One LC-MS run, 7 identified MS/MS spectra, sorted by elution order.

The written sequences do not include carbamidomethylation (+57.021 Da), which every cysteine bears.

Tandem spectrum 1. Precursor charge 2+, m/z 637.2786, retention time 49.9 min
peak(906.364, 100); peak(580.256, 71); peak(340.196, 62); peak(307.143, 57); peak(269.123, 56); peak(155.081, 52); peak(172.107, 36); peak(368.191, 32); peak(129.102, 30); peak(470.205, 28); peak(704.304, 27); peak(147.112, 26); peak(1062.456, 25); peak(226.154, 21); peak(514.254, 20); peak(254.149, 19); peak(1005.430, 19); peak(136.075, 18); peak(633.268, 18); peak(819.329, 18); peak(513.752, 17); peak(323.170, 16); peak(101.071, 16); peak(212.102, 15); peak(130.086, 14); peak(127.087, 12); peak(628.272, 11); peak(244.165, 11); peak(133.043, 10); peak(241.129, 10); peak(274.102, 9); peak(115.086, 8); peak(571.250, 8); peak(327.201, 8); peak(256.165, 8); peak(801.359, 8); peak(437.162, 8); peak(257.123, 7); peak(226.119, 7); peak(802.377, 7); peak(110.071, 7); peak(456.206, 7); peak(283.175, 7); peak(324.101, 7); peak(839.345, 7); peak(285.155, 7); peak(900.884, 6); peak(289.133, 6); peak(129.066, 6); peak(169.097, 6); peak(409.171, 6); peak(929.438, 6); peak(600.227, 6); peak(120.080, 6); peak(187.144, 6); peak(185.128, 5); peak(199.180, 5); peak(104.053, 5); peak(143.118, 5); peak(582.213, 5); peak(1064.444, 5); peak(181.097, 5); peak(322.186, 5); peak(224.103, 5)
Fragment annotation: 127.087 (internal GP-CO), 129.102 (y1-H2O), 130.086 (y1-NH3), 133.043 (immonium C(cam)), 136.075 (immonium Y), 147.112 (y1), 155.081 (internal GP), 212.102 (b3), 241.129 (a4), 254.149 (internal PGV), 269.123 (b4), 274.102 (internal SDA), 289.133 (y2-H2O), 307.143 (y2), 324.101 (internal YC), 340.196 (a5), 368.191 (b5), 437.162 (internal SDAY), 456.206 (internal PGVSD), 470.205 (y3), 571.250 (y10-H2O++), 580.256 (y10++), 628.272 (prec-H2O++), 633.268 (y4), 704.304 (y5), 819.329 (y6), 906.364 (y7), 1005.430 (y8), 1062.456 (y9)
Proposed peptide: GGPGVSDAYYCK
How sure: very strong
Chemical formula: C55H80N14O19S; Observed mass: 1272.543 Da

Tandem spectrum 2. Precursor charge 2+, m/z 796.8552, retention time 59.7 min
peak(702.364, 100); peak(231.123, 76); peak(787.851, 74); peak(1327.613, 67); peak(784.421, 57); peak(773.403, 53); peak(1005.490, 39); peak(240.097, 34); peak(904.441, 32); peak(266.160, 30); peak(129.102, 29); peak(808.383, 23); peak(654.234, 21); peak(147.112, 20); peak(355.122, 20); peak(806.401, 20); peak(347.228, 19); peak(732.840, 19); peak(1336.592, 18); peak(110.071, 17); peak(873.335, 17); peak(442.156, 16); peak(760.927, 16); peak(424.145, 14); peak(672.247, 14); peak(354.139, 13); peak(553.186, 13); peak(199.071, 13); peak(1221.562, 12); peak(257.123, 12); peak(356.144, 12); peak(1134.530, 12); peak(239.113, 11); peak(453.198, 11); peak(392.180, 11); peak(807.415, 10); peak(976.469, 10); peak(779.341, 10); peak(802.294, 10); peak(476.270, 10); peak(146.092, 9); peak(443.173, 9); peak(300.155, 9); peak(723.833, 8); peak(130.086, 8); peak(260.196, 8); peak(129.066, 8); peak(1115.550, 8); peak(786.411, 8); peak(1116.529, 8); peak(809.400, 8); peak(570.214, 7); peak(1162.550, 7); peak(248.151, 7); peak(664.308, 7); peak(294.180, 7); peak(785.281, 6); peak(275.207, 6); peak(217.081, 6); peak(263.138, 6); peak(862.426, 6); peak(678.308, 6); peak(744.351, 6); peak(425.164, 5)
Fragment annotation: 129.102 (y1-H2O), 130.086 (y1-NH3), 147.112 (y1), 199.071 (internal SE-H2O), 217.081 (internal SE), 239.113 (b2-H2O), 240.097 (b2-NH3), 257.123 (b2), 260.196 (y2), 347.228 (y3), 354.139 (b3-H2O), 355.122 (b3-NH3), 356.144 (internal PEE), 442.156 (b4-NH3), 443.173 (internal PEES), 476.270 (y4), 570.214 (b5-H2O), 672.247 (b6-NH3), 702.364 (y6), 773.403 (y7), 787.851 (prec-H2O++), 802.294 (b7-H2O), 873.335 (b8-H2O), 904.441 (y8), 1005.490 (y9), 1116.529 (y10-H2O), 1134.530 (y10), 1221.562 (y11), 1336.592 (y12)
Proposed peptide: QQDSETMAPEESLK
How sure: very strong
Chemical formula: C64H105N17O28S; Observed mass: 1591.696 Da

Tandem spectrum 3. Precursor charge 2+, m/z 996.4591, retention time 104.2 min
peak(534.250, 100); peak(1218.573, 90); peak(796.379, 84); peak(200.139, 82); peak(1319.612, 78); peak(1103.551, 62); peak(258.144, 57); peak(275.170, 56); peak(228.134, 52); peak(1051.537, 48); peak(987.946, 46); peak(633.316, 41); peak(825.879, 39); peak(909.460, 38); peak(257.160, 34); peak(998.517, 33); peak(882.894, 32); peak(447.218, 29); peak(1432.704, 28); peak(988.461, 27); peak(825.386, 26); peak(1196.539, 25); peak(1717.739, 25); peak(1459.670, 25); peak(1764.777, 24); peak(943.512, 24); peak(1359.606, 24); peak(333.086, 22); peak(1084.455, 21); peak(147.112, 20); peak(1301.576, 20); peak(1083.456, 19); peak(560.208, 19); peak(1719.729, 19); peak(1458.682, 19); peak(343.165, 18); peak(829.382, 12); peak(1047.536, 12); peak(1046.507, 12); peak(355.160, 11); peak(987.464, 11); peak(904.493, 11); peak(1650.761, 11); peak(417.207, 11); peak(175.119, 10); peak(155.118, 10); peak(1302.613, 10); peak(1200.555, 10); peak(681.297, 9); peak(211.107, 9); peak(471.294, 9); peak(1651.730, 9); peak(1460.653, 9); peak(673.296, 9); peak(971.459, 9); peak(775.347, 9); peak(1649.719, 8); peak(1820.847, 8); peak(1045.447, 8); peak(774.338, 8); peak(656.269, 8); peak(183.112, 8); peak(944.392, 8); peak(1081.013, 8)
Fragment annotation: 147.112 (y1), 200.139 (a2), 211.107 (b2-NH3), 228.134 (b2), 257.160 (y2-H2O), 258.144 (y2-NH3), 275.170 (y2), 333.086 (internal DGC), 343.165 (b3), 447.218 (y4), 534.250 (y5), 560.208 (b5), 633.316 (y6), 656.269 (b6-NH3), 673.296 (b6), 774.338 (b7), 796.379 (y7), 825.386 (y15++), 882.894 (y16++), 909.460 (y8), 987.464 (prec-H2O++), 987.946 (prec-NH3++), 1046.507 (y9), 1083.456 (b10), 1084.455 (b10 M+1), 1103.551 (y10), 1196.539 (b11), 1200.555 (y11-H2O), 1218.573 (y11), 1302.613 (y12-NH3), 1319.612 (y12), 1359.606 (b12), 1432.704 (y13), 1458.682 (b13), 1717.739 (b16), 1764.777 (y16)
Proposed peptide: NIDGCLTN[+0.9840]GHIYVSGDQK
How sure: very strong
Chemical formula: C83H130N24O31S; Observed mass: 1990.904 Da

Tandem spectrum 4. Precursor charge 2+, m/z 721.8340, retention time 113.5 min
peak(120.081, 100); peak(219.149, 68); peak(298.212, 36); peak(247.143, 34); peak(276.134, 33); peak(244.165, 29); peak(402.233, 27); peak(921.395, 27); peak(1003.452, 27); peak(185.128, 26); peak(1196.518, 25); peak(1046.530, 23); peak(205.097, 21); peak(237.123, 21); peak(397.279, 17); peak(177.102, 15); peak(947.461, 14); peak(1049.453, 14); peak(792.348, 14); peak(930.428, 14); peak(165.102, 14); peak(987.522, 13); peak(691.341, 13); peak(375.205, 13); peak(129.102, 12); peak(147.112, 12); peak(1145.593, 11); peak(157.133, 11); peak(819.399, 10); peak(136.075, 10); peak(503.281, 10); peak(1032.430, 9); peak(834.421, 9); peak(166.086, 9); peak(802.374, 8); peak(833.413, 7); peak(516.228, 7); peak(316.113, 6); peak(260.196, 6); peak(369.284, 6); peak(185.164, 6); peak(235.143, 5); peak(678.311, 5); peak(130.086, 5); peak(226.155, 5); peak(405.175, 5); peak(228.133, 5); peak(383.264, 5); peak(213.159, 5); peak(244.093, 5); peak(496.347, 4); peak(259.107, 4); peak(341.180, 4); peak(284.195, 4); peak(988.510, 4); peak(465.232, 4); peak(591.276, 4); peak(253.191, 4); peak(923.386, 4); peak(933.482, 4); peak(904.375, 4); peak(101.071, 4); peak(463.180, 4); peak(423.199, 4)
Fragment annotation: 101.071 (immonium Q), 120.081 (immonium F), 129.102 (y1-H2O), 130.086 (y1-NH3), 147.112 (y1), 219.149 (a2), 226.155 (y2-H2O), 244.093 (internal EN), 244.165 (y2), 247.143 (b2), 276.134 (internal FQ), 375.205 (y3), 405.175 (internal FQE), 516.228 (y9-H2O++), 591.276 (y5), 678.311 (y6), 792.348 (y7), 904.375 (y8-NH3), 921.395 (y8), 1032.430 (y9-NH3), 1049.453 (y9), 1196.518 (y10)
Proposed peptide: FVFQENSSEMPK
How sure: very strong
Chemical formula: C64H95N15O21S; Observed mass: 1441.653 Da

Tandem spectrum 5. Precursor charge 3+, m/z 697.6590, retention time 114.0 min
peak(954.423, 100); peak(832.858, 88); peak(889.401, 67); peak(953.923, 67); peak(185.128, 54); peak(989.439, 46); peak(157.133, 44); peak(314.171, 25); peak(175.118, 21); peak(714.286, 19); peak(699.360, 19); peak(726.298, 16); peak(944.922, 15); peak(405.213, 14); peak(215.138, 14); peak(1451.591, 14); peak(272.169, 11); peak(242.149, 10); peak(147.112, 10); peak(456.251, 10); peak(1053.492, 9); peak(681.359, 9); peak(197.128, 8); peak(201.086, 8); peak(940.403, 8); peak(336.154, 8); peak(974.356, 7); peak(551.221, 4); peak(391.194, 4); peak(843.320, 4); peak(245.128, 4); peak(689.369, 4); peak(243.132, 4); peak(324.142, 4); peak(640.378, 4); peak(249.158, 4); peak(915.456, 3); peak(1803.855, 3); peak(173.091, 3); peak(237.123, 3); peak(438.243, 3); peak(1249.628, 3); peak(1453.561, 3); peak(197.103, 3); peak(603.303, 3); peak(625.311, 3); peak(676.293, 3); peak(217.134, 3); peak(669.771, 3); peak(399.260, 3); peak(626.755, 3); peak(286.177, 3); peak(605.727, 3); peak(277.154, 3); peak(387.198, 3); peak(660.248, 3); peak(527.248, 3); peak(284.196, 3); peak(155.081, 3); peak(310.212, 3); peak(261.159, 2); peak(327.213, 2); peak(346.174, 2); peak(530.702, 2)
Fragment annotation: 155.081 (internal PG), 157.133 (a2), 173.091 (internal AE-CO), 175.118 (y1), 185.128 (b2), 201.086 (internal AE), 215.138 (internal EI-CO), 243.132 (internal EI), 286.177 (a3), 314.171 (b3), 327.213 (internal IGR), 391.194 (y3), 551.221 (y4), 640.378 (b6), 714.286 (y5), 726.298 (y12++), 832.858 (y14++), 843.320 (y6), 889.401 (y15++), 944.922 (y16-H2O++), 953.923 (y16++), 954.423 (y16++ M+1), 989.439 (y17++), 1451.591 (y12)
Proposed peptide: LAEIGRPPGPEMEYCTDR
How sure: very strong
Chemical formula: C88H139N25O30S2; Observed mass: 2089.955 Da

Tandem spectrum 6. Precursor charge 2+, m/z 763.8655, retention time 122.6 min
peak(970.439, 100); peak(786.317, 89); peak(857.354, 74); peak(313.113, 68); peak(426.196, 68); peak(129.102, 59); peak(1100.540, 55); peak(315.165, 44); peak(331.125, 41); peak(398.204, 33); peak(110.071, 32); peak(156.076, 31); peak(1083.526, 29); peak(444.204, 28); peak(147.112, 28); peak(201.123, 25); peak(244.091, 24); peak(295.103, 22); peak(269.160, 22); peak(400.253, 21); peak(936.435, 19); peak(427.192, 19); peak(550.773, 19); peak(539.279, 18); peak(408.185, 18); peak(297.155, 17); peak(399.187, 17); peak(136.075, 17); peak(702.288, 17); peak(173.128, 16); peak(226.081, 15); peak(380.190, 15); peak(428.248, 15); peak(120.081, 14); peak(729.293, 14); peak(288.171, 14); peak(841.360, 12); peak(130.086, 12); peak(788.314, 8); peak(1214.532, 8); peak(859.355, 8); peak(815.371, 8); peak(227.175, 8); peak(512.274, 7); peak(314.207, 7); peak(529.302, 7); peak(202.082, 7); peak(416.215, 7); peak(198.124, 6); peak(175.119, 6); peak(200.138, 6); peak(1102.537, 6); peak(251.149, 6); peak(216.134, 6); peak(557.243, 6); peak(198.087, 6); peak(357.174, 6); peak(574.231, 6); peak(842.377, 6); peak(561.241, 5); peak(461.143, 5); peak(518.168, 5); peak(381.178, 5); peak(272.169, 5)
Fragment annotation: 110.071 (immonium H), 156.076 (y1), 173.128 (internal SL-CO), 201.123 (internal SL), 202.082 (internal NS), 226.081 (b2-H2O), 227.175 (internal LI), 244.091 (b2), 251.149 (y2-H2O), 269.160 (y2), 297.155 (internal NSL-H2O), 313.113 (b3-H2O), 314.207 (internal SLI), 315.165 (internal NSL), 331.125 (b3), 380.190 (y3-NH3), 416.215 (a4), 426.196 (b4-H2O), 428.248 (internal NSLI), 444.204 (b4), 461.143 (internal GDCQ), 539.279 (b5-H2O), 557.243 (y4), 729.293 (y6), 786.317 (y7), 857.354 (y8), 970.439 (y9), 1083.526 (y10)
Proposed peptide: ENSLILAGGDCQLH
How sure: very strong
Chemical formula: C63H103N19O23S; Observed mass: 1525.716 Da

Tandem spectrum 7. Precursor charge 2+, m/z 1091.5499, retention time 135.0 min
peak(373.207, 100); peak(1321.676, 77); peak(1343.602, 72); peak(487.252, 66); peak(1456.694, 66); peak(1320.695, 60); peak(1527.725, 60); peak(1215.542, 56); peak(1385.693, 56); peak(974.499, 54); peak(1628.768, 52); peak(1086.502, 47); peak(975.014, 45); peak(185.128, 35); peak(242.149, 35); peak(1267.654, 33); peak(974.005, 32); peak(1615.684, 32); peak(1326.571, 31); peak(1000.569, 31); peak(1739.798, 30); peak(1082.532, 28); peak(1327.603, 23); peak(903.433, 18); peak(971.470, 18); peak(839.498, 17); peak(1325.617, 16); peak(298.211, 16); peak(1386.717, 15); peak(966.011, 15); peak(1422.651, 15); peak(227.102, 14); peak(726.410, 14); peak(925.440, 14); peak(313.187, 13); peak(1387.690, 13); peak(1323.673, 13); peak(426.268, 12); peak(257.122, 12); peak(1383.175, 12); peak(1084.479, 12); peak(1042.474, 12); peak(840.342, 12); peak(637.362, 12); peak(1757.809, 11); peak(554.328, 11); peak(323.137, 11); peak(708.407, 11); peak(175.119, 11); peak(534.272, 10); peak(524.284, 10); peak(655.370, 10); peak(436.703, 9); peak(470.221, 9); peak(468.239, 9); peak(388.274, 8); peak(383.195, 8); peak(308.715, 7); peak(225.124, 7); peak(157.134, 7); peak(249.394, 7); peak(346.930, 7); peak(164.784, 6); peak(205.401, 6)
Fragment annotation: 157.134 (a2), 185.128 (b2), 227.102 (internal PE), 242.149 (internal LQ), 257.122 (internal QQ), 298.211 (b3), 313.187 (internal ALQ), 373.207 (y3), 426.268 (b4), 470.221 (y4-NH3), 487.252 (y4), 554.328 (b5), 637.362 (b6-H2O), 655.370 (b6), 708.407 (b7-H2O), 726.410 (b7), 839.498 (b8), 971.470 (y8), 1082.532 (prec-H2O++), 1086.502 (y9), 1215.542 (y10), 1321.676 (b12-H2O), 1326.571 (y11-NH3), 1343.602 (y11), 1456.694 (y12), 1527.725 (y13), 1628.768 (y14), 1739.798 (y15-NH3)
Proposed peptide: LALQQTALQEDQENINPEK
How sure: very strong
Chemical formula: C92H152N26O35; Observed mass: 2181.085 Da

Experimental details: The specimen is from Homo sapiens. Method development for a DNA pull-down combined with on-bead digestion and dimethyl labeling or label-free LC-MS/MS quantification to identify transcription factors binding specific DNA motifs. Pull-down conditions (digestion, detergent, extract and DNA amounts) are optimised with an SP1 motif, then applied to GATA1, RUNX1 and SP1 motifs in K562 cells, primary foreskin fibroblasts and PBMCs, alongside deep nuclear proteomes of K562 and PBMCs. Recorded for this sample: strain: K562; treatment: none (nuclear proteome); extract: nuclear extract, FASP digest; method: label-free, SAX fractionation; fraction: SAX pH 8. The data were collected using HCD fragmentation.